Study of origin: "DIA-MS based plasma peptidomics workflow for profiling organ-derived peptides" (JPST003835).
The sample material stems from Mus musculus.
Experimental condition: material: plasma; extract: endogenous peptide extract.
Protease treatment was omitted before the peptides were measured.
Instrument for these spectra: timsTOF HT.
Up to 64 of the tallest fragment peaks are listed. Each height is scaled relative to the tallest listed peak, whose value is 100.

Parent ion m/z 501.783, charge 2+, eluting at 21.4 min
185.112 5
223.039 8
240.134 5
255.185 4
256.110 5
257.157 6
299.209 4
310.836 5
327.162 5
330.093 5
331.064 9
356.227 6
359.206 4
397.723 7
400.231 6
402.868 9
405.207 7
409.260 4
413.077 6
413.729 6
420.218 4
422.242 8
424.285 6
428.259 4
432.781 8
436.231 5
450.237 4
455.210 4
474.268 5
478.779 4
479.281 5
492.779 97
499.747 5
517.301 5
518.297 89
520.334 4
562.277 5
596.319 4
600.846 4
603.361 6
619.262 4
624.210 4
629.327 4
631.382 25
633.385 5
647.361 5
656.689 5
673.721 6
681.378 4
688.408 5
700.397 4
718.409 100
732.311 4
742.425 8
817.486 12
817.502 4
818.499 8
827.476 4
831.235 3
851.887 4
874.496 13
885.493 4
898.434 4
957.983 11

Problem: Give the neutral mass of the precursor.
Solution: It comes to 1001.551 Da, via (m/z − 1.00728) × 2.

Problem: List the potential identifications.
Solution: QGVSITREL
Confidence in the match: firm

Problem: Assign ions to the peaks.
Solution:
- a3, 257.157
- b8^2+, 436.231
- p-H2O^2+, 492.779
- y4, 518.297
- y5, 631.382
- y6-H2O, 700.397
- y6, 718.409
- b7, 742.425
- y7, 817.486
- y8, 874.496

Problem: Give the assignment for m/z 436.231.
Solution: m/z 436.231 represents b8^2+, namely the first 8 residues (QGVSITRE), charge 2+.

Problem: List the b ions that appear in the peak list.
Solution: b7 and b8.

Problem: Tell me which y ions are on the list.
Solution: y4, y5, y6, y7 and y8.